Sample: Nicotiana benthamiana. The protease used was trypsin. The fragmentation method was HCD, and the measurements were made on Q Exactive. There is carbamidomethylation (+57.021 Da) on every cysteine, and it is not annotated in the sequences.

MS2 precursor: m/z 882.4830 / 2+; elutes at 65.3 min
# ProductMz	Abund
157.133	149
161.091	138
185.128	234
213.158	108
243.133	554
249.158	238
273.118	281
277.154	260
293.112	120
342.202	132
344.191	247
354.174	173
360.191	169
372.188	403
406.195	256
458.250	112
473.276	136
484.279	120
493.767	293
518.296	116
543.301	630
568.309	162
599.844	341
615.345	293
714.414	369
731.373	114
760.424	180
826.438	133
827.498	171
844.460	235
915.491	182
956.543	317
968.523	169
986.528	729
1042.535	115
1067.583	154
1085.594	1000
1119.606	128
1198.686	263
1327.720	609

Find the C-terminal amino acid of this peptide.
Alanine (A)

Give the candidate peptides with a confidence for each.
VGSGAPVYLAAVLEYLAA (firm, 99%)

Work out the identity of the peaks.
- 1085.594: b12
- 986.528: b11
- 1327.720: b14
- 243.133: internal LE
- 372.188: b5
- 615.345: internal PVYLAA
- 273.118: internal GSGA
- 1198.686: b13
- 277.154: internal YL
- 406.195: internal LEY
- 344.191: a5
- 249.158: internal YL-CO
- 844.460: b9
- 185.128: internal LA
- 915.491: b10
- 760.424: y7-H2O
- 354.174: b5-H2O
- 360.191: internal PVY
- 968.523: b11-H2O
- 568.309: b7
- 1067.583: b12-H2O
- 157.133: internal LA-CO
- 161.091: y2
- 473.276: internal PVYL
- 826.438: b9-H2O
- 342.202: internal VLE
- 293.112: internal EY
- 731.373: b8
- 213.158: internal VL

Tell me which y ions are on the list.
y2.

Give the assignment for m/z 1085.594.
m/z 1085.594: b12, the first 12 residues (VGSGAPVYLAAV), charge 1+.